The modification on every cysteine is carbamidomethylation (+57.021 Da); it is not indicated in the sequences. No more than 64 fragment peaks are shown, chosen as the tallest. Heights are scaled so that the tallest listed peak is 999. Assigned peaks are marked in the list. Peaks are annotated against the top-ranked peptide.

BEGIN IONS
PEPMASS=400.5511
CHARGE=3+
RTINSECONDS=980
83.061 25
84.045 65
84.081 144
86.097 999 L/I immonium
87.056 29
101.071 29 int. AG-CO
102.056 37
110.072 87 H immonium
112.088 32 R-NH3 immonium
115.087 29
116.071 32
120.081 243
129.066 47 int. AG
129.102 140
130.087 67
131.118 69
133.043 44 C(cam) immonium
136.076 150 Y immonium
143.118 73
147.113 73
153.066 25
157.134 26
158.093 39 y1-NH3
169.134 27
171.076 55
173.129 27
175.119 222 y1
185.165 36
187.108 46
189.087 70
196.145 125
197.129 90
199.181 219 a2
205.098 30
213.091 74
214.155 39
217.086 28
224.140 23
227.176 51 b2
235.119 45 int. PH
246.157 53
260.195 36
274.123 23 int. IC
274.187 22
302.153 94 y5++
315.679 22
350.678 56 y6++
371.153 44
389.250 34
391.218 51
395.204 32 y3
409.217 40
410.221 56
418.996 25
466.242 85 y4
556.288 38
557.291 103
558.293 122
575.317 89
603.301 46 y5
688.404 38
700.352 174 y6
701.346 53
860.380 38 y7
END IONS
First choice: IIICPHAGYR (very strong, 99%)
Formula: C54H86N16O13S
Backbone bonds with an ion: 7 of 9
Protein match: MEMO1 family protein MHO1 (MHO1, P47085)
Protein positions: 42-51
Protein's organism: Saccharomyces cerevisiae
Residues whose order the peaks leave open: G8-Y9

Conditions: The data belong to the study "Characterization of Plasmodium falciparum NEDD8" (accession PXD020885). Sample: Saccharomyces cerevisiae. Experimental condition: strain: BY4741; material: anti-HA immunoprecipitate of cell lysate; genotype: rub1 deletion expressing HA-tagged yeast Rub1; treatment: anti-HA immunoprecipitation; medium: YPD; extract: in-gel tryptic digest. Proteolysis: trypsin. The instrument in this experiment was Q Exactive HF; ions were fragmented by HCD.